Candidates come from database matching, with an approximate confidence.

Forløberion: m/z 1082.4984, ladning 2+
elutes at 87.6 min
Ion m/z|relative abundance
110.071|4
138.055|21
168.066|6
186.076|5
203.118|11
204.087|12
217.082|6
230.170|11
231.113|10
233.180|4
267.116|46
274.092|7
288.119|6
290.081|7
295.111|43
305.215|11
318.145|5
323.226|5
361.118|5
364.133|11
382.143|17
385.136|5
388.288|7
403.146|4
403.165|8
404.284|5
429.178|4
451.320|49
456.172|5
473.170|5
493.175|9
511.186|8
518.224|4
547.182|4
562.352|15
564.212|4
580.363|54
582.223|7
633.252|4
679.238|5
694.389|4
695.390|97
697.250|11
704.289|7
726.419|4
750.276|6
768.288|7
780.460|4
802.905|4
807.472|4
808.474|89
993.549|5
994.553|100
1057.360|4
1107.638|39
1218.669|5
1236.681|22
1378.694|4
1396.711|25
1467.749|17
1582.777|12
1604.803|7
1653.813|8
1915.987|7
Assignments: [(451.320, "y1 +K[TMTpro]"), (580.363, "y2 +E"), (695.390, "y3 +D"), (808.474, "y4 +I"), (994.553, "y5 +W"), (1107.638, "y6 +L"), (1236.681, "y7 +E"), (1396.711, "y8 +C[Carbamidomethyl]"), (1467.749, "y9 +A"), (1582.777, "y10 +D"), (1653.813, "y11 +A"), (295.111, "b2 +M[Oxidation]F"), (382.143, "b3 +S"), (511.186, "b4 +E"), (582.223, "b5 +A"), (697.250, "b6 +D"), (768.288, "b7 +A"), (1057.360, "b9 +C[Carbamidomethyl]E"), (562.352, "y2-H2O"), (1218.669, "y7-H2O"), (1378.694, "y8-H2O"), (231.113, "b2-CH4SO"), (318.145, "b3-CH4SO"), (364.133, "b3-H2O"), (493.175, "b4-H2O"), (518.224, "b5-CH4SO"), (564.212, "b5-H2O"), (633.252, "b6-CH4SO"), (679.238, "b6-H2O"), (704.289, "b7-CH4SO"), (750.276, "b7-H2O"), (267.116, "a2"), (217.082, "internal SE"), (288.119, "internal SEA"), (290.081, "internal C[Carbamidomethyl]E"), (361.118, "internal AC[Carbamidomethyl]E"), (403.146, "internal SEAD"), (403.165, "internal C[Carbamidomethyl]EL"), (305.215, "tag ion")]
Top candidate: M[Oxidation]FSEADAC[Carbamidomethyl]ELWIDEK[TMTpro]
Assignment confidence: 0.99
Monoisotopic mass: 2162.9825 Da | Explained intensity: 83% | Backbone bonds with an ion: 13 of 14 | Organism: Rattus norvegicus | Neutral mass: 2162.982 Da | Order taken from the database: M1-F2

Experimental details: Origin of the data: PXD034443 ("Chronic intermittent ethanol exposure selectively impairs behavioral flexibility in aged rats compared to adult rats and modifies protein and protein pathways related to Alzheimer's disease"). Sampled organism(s): Rattus norvegicus. The sample: material: hippocampus; time: young adult (8 weeks old at start); tmt mix: ethanol gavage and water gavage rats; fraction: 6. Enzyme used for proteolysis: trypsin. These spectra were measured on Q Exactive HF.